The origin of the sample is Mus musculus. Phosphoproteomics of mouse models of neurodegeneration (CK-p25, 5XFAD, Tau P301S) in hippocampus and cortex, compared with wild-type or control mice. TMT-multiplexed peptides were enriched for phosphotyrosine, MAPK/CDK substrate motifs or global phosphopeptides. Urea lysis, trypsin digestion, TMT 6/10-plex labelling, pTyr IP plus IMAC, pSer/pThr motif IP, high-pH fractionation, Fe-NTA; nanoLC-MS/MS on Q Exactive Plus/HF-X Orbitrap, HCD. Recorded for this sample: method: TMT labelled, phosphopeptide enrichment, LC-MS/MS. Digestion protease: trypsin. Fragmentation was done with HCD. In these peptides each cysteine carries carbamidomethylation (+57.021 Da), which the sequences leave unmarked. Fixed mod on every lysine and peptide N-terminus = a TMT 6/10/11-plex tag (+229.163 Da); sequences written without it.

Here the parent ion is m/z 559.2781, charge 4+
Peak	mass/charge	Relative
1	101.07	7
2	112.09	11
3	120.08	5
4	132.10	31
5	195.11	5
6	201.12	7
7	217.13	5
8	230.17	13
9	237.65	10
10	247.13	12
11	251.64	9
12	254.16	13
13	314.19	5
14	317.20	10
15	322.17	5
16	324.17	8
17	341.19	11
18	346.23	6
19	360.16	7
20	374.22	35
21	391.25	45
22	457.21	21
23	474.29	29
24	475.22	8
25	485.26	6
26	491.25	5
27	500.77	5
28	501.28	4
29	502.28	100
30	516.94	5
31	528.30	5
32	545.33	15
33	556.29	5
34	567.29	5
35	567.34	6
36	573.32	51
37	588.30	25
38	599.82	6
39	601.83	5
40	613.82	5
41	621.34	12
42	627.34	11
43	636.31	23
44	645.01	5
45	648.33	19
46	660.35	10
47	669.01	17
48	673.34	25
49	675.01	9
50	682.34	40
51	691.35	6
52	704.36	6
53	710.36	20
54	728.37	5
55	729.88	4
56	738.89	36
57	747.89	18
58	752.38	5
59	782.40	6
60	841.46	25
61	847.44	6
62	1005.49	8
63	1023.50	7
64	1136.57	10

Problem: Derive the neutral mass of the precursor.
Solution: A neutral mass of 2233.083 Da follows from (m/z − 1.00728) × 4.

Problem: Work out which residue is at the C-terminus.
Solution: It is leucine or isoleucine (L/I).

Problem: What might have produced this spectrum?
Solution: SGQASPSRPES(+79.97)PRPPFDL
Conf.: 0.99
Alternative assignments: none

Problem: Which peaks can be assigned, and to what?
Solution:
y1	132.10
y2	247.13
y4	491.25
y5	588.30
y7	841.46
b1	317.20
b2	374.22
b3	502.28
b4	573.32
b5	660.35
b8^2	500.77
b10^2	613.82
y10-H3PO4	1136.57
y13-H3PO4^2	738.89
y14-H3PO4^2	782.40
b3-NH3	485.26
b4-NH3	556.29
b11-H3PO4^2	648.33
a2	346.23
a3	474.29
a4	545.33
internal PP	195.11
internal RP	254.16
internal PSR	341.19
internal PFD	360.16
internal PPFD	457.21
internal PSRPE	567.29
internal PRPPFD	710.36
imm(Q)	101.07
imm(R-NH3)	112.09
imm(F)	120.08
cleaved tag	230.17

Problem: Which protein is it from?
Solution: Isoform 4 of Dynamin-1 (Dnm1, P39053-4), residues 847 to 864; the same sequence is also encoded elsewhere (other genes: 1).

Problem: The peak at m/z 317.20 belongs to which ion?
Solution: The identity of the m/z 317.20 peak is b1: the first residue (S), charge 1+.